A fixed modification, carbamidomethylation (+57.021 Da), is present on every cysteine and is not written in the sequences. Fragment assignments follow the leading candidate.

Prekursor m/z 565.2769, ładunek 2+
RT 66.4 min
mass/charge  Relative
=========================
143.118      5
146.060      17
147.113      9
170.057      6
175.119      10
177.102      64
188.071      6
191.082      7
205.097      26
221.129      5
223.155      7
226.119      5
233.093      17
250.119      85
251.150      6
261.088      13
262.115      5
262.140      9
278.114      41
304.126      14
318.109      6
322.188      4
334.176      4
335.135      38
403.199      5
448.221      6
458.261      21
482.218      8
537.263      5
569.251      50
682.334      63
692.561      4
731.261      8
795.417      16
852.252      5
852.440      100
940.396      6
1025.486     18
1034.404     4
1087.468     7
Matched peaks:
y1 +R 175.12
y2 +F 322.19
y3 +C 482.22
y4 +S 569.25
y5 +L 682.33
y6 +L 795.42
y7 +G 852.44
b2 +NY 278.11
b3 +G 335.14
b4 +L 448.22
b2-NH3 261.09
b3-NH3 318.11
a2 250.12
int. YGL 334.18
Sequence: NYGLLSCFR
Match confidence: high, 99%
Molecular formula: C50H76N14O14S
Monoisotopic mass: 1128.5386 Da
Precursor mass error: +0.6 ppm
Explained intensity: 61%
Residues the ladder does not order: N1-Y2

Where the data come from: Sample origin: Bos taurus. Recorded for this sample: material: anterior pituitary; treatment: high plane of nutrition; time: 21 weeks of age. The peptides result from digestion with trypsin. Mass spectrometer Q Exactive HF, fragmentation HCD.